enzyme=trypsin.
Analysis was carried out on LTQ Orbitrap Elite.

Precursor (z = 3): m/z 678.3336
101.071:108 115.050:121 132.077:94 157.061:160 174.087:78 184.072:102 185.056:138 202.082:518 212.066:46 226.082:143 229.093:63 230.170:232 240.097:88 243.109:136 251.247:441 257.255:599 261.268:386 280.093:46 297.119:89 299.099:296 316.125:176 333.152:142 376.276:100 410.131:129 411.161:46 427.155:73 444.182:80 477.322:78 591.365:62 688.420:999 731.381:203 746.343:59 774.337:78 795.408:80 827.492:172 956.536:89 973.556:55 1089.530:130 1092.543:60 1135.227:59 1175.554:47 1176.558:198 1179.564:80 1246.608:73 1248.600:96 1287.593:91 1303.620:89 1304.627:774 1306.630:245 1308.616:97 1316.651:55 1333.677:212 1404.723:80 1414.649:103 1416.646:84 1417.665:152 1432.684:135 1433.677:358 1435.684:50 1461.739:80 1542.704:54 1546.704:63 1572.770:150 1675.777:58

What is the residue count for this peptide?
Number of residues: 17.

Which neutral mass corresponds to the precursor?
Take the m/z, subtract 1.00728, multiply what remains by 3, and you get 2031.979 Da.

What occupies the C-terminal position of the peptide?
Lysine, symbol K.

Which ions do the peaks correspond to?
376.276,y1 +K(tmt)
477.322,y2 +T
591.365,y3 +N
688.420,y4 +P
973.556,y6 +ER
1333.677,y10
1404.723,y11 +A
1461.739,y12 +G
731.381,y12(2+)
795.408,y13(2+) +Q
202.082,b2 +SN
316.125,b3 +N
444.182,b4 +Q
827.492,y5-NH3
956.536,y6-NH3
1316.651,y10-NH3
1572.770,y13-NH3
184.072,b2-H2O
185.056,b2-NH3
299.099,b3-NH3
427.155,b4-NH3
174.087,a2
101.071,imm Q
230.170,tag ion

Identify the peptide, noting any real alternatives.
SNNQQGASGSEERPNTK(tmt)
How sure: confident

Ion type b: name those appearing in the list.
b2, b3 and b4.

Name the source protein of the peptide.
UBP-type domain-containing protein (MGAL_10B030601, A0A8B6EEG1), residues 7 to 23.

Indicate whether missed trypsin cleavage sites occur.
Missed cleavages: none.